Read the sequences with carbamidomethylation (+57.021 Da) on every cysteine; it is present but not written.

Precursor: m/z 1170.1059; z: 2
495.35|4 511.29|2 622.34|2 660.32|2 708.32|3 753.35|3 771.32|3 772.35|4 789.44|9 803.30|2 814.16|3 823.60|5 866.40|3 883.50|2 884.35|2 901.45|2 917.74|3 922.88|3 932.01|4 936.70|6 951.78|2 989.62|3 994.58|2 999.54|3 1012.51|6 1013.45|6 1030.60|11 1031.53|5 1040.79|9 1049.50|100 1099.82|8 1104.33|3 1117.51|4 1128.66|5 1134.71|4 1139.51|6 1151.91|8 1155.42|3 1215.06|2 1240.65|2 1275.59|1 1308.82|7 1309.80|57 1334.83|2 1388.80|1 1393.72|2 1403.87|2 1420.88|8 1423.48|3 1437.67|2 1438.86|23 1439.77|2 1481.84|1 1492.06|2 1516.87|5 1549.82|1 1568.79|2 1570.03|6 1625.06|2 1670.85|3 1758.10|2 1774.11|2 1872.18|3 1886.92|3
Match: LQPENSTMEPIYLDNVAVIGK(+8.01)
Confidence: very strong, 99%
PTMs: a heavy SILAC label on K21; Molecular formula: C97[13C]6H167N23[15N]2O34S; Precursor mass error: +0.1 ppm; Explained intensity: 70%; Protein: LexA repressor (lexA, A6QGP1); Taxon: Staphylococcus aureus; Observed mass: 2338.197 Da; Order taken from the database: L1-Q2, P3-E4, P10-I11, D14-V16, A17-K21
Peak annotations:
y5 495.35
b7-NH3 753.35
y8 823.60
b8-H2O 883.50
b8-NH3 884.35
b8 901.45
y9 936.70
b9-H2O 1012.51
b9-NH3 1013.45
b9 1030.60
b9 M+1 1031.53
y19-H2O++ 1040.79
y19++ 1049.50
y10 1099.82
b11 1240.65
y12 1309.80
y13-H2O 1420.88
y13 1438.86
y13 M+1 1439.77
b13 1516.87
y14 1570.03
y15 1670.85
y16 1758.10
y17 1872.18

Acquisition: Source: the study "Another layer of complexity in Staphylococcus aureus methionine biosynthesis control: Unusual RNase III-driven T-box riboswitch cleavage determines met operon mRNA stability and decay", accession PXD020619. Organism(s): Staphylococcus aureus subsp. aureus str. Newman. For digestion, trypsin was used. Low-resolution MS/MS; allow 0.5 m/z on fragment masses.